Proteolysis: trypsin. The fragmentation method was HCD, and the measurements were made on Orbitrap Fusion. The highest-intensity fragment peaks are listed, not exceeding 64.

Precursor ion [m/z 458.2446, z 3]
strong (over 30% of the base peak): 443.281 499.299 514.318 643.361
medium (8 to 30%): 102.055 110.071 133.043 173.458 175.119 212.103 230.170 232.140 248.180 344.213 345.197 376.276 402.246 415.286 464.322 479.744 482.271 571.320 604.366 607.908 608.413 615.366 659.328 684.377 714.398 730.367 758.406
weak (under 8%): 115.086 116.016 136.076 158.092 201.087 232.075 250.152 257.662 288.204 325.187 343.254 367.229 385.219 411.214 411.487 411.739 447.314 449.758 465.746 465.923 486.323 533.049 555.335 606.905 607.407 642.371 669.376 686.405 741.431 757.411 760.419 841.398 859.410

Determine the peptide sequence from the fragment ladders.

Given a precursor m/z of 458.2446 and a charge of 3+, the neutral mass equals 1371.712 Da.

y series (read from the C-terminus; start 19.018, water plus a proton):
y1 175.119: +156.101 = R
y2 288.204: +113.085 = L/I
y3 402.246: +114.042 = N
y4 499.299: +97.053 = P
y5 659.328: +160.029 = C(+57.02)
y6 730.367: +71.039 = A
y7 859.410: +129.043 = E
Whole peptide (MH+) minus the last y ion: 513.31 = possibly F + H, or Q + R, after taking off the terminal +229.16

b series, N-terminal residue first, counted from a proton (1.007):
b ion 344.213: +343.206 = perhaps N, or G + G, after taking off the terminal +229.16
b ion 443.281: +99.068 = V
b ion 514.318: +71.037 = A
b ion 643.361: +129.043 = E
b ion 714.398: +71.037 = A

Partial sequence: [343.206]VAEAC(+57.02)PNLR. Leu and Ile weigh the same, so both are written L.

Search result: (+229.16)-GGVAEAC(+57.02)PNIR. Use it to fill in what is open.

The gap of 343.206 is (+229.16)-GG, calculated 343.206.
Calculated mass 1371.713 Da; observed 1371.712 Da.

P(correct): 99%
Matched peaks:
mz,ion
102.055,imm E
133.043,imm C(cam)
158.092,y1-NH3
175.119,y1
201.087,AE internal
212.103,PN internal
230.170,cleaved tag
232.075,AC(+57.02) internal
250.152,y4²⁺
288.204,y2
325.187,PNI internal
344.213,b2
385.219,y3-NH3
402.246,y3
415.286,a3
443.281,b3
482.271,y4-NH3
486.323,a4
499.299,y4
514.318,b4
615.366,a5
643.361,b5
659.328,y5
686.405,a6
714.398,b6
730.367,y6
841.398,y7-H2O
859.410,y7